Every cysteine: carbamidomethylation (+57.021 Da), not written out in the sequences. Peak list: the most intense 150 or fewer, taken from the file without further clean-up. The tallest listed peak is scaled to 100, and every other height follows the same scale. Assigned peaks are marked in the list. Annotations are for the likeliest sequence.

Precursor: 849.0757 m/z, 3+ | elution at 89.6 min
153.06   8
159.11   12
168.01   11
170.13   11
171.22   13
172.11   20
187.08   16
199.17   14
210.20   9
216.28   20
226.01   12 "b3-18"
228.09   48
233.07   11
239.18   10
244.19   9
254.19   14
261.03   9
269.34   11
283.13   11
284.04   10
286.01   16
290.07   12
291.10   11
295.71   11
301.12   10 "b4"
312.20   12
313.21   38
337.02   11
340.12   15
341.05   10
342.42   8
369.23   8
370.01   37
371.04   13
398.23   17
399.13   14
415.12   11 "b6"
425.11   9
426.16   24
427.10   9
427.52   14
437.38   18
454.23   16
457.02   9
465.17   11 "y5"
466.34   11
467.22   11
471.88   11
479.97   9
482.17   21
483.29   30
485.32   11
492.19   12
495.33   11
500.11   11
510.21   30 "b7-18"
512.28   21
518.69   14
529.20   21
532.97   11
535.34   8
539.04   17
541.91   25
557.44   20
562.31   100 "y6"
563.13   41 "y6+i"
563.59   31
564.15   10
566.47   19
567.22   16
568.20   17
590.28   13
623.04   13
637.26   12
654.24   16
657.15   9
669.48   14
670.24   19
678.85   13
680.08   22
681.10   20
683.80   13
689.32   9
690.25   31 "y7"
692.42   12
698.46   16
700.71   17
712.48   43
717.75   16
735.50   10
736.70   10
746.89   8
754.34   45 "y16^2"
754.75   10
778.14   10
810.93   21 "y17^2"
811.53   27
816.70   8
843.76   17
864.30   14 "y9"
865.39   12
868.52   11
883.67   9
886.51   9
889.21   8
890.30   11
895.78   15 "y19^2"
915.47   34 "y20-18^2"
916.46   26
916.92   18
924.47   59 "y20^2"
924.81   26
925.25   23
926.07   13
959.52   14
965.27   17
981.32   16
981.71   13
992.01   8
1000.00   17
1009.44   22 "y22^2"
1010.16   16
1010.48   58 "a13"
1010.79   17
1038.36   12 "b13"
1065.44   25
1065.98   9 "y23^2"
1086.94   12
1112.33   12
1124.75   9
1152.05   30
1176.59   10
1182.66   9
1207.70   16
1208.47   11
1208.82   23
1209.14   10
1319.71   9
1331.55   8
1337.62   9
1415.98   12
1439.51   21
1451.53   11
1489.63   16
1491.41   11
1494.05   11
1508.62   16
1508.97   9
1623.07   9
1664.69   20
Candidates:
1. GGEGGGLGIGGLLGNEGNGDSSKPSSGSK (90%)
Modified residues: none
Chemical formula: C102H169N33O43
Calculated mass: 2544.2052 Da
Precursor mass error: +0.0 ppm
Backbone bonds with an ion: 11 of 28
Observed mass: 2544.205 Da
Residues the ladder does not order: G1-G4, G8-I9, G11-L12, G14-D20, S25-K29

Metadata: Sampled organism(s): Mus musculus. The proteins had been digested by trypsin. Low-resolution MS/MS; allow 0.5 m/z on fragment masses.